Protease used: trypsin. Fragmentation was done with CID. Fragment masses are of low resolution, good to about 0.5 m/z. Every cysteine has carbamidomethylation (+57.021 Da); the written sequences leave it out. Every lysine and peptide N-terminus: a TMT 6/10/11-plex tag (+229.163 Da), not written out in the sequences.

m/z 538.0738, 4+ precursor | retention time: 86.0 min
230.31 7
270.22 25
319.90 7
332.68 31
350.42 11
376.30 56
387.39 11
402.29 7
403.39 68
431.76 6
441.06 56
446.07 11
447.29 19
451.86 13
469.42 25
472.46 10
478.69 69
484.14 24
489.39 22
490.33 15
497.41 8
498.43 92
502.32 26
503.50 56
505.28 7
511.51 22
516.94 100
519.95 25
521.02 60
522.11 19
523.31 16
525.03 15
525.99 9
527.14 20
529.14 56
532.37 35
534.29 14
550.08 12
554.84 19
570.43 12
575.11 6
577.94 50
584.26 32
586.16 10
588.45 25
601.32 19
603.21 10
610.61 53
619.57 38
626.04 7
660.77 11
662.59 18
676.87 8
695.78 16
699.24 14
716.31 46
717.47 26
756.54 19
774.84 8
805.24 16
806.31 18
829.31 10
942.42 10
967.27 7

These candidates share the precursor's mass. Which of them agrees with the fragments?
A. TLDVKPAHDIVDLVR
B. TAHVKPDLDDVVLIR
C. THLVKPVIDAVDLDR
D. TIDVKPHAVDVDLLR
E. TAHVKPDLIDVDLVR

Selected: E, TAHVKPDLIDVDLVR. Matched b and y fragment ions: 13 for A, 14 for B, 5 for C, 4 for D and 24 for E.

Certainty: 99%
Peak assignments: 387.39 is y(3) +LVR, 502.32 is y(4) +D, 601.32 is y(5) +V, 716.31 is y(6) +D, 829.31 is y(7) +I, 942.42 is y(8) +L, 529.14 is y(9)²⁺ +D, 577.94 is y(10)²⁺ +P, 756.54 is y(11)²⁺ +K, 806.31 is y(12)²⁺ +V, 402.29 is b(2) +TA, 270.22 is b(3)²⁺ +H, 319.90 is b(4)²⁺ +V, 498.43 is b(5)²⁺ +K, 403.39 is b(7)³⁺ +PD, 660.77 is b(8)²⁺ +L, 441.06 is b(8)³⁺, 478.69 is b(9)³⁺ +I, 774.84 is b(10)²⁺ +D, 626.04 is b(13)³⁺ +VDL